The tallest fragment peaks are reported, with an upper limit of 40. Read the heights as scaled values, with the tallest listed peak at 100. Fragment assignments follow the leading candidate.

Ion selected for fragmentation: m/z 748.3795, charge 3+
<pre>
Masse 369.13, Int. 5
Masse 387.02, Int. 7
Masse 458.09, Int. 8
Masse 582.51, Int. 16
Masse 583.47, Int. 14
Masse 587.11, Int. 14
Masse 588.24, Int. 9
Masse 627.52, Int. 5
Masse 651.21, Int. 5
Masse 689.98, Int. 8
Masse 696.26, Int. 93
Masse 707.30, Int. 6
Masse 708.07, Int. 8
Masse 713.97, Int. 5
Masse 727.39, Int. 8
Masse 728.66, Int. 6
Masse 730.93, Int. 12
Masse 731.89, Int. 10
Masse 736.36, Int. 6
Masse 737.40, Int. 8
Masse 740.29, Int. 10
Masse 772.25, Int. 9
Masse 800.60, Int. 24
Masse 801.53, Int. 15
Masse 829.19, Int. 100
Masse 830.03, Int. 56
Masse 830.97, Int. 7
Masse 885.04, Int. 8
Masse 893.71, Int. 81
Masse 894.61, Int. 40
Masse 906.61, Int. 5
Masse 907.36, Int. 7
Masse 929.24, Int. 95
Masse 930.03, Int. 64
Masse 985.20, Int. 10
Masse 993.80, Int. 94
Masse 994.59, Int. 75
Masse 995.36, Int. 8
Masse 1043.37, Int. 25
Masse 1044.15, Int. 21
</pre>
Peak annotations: 707.30 y(13)^2+ | 772.25 y(14)^2+ +E | 800.60 y(15)^2+ +G | 829.19 y(16)^2+ +G | 893.71 y(17)^2+ +E | 929.24 y(18)^2+ +A | 993.80 y(19)^2+ +E | 1043.37 y(20)^2+ +V | 387.02 b(4) | 458.09 b(5) +A | 587.11 b(6) +E
Proposed peptide: SAVEAEGGEITVAAVHSM[Oxidation]ELVK [90%]
Mods: oxidation on M18 | Monoisotopic mass: 2242.1151 Da | Error: +0.7 ppm | Matched intensity: 46% | Species: Ceratopteris richardii | Neutral mass: 2242.117 Da | Residues whose order the peaks leave open: S1-A2, I10-K22

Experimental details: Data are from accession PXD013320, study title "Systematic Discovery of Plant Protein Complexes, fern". The sample analysed here came from Ceratopteris richardii. The sample: run type: fraction series; material: frond extract; extract: native extract, size exclusion chromatography. Proteins were subjected to digestion with trypsin. What were the spectra measured on? Orbitrap Fusion. Expect fragment mass errors of up to 0.5 m/z.